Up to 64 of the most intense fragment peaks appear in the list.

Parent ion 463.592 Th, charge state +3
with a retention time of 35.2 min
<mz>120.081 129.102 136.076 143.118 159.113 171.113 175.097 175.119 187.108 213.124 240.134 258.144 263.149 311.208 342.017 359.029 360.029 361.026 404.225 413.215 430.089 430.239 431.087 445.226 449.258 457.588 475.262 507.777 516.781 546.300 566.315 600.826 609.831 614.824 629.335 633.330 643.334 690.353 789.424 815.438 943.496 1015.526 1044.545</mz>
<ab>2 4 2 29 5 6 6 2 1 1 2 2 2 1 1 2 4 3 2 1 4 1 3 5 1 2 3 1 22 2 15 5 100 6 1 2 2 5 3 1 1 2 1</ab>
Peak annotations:
a2 143.118
int SV-CO 159.113
b2 171.113
y1 175.119
int SV 187.108
b3-H2O 240.134
b3 258.144
y3 404.225
int SVSR 430.239
p-H2O+++ 457.588
y4 475.262
y10-H2O++ 507.777
y10++ 516.781
y5 546.300
y11++ 566.315
y12-H2O++ 600.826
y12++ 609.831
y6 633.330
y7 690.353
y8 789.424
y10-NH3 1015.526
Assignment: GLSVSRVGSAAQTR (secure, 99%)
Modified residues: none | Chemical formula: C56H101N21O20 | Calculated mass: 1387.7532 Da | Backbone bonds with an ion: 10 of 13 | From protein: ATP synthase F(1) complex subunit alpha, mitochondrial (ATP5F1A, P25705) | Location: 411-424 | Taxon: Homo sapiens

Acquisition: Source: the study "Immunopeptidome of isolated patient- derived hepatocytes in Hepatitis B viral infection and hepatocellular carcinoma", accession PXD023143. Species sampled: Homo sapiens. Recorded for this sample: extract: HLA-I bound peptides (immunoprecipitation). These peptides were analyzed without prior protease digestion. Recorded with HCD fragmentation (instrument: Orbitrap Fusion Lumos).